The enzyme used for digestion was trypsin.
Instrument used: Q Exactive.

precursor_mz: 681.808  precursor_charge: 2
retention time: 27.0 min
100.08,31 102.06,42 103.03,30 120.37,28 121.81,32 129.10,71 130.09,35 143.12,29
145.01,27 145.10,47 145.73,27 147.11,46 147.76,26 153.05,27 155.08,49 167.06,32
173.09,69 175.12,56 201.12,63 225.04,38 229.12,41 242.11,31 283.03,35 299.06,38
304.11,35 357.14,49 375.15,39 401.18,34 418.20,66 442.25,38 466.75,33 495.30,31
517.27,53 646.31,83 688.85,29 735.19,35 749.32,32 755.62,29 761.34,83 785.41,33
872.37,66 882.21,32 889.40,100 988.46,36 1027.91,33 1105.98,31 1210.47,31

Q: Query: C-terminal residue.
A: R (arginine).

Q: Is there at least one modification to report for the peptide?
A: The answer is no.

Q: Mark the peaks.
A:
- 175.12: y(1)+
- 418.20: y(3)+
- 517.27: y(4)+
- 646.31: y(5)+
- 761.34: y(6)+
- 889.40: y(7)+
- 988.46: y(8)+
- 173.09: b(2)+
- 375.15: b(4)+
- 401.18: y(3)-NH3+
- 872.37: y(7)-NH3+
- 155.08: b(2)-H2O+
- 242.11: b(3)-H2O+
- 357.14: b(4)-H2O+
- 145.10: a(2)+
- 201.12: EV-CO internal
- 229.12: EV internal
- 304.11: TSD internal
- 102.06: Imm-E

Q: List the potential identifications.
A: ATSDVQDEVQDR - 0.99

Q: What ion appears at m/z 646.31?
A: For m/z 646.31, the assignment is y(5)+: the last 5 residues (EVQDR), charge 1+.